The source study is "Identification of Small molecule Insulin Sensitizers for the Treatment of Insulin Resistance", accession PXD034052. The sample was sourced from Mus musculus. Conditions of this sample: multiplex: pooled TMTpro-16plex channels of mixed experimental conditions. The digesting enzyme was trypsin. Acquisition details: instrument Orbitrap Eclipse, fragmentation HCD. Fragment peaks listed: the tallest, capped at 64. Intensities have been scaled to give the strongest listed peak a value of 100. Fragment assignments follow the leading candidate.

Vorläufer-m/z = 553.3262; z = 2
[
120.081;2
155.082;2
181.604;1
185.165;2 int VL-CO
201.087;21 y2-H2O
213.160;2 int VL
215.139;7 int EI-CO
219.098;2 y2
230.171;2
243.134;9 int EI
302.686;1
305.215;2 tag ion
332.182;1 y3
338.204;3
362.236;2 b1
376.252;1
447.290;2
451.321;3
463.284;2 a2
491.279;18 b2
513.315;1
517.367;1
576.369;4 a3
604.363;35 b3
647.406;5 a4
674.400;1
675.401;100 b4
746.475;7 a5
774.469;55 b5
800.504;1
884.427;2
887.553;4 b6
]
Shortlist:
- (+304.21)-GEIAVLEA [99%]
Modifications: a TMTpro tag on the N-terminus
Theoretical neutral mass: 1104.6351 Da
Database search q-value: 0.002
From protein: Early endosome antigen 1 (Eea1, Q8BL66)
Position in protein: 1276-1283
Protein's organism: Mus musculus
Neutral mass: 1104.638 Da
Residues the ladder does not order: E7-A8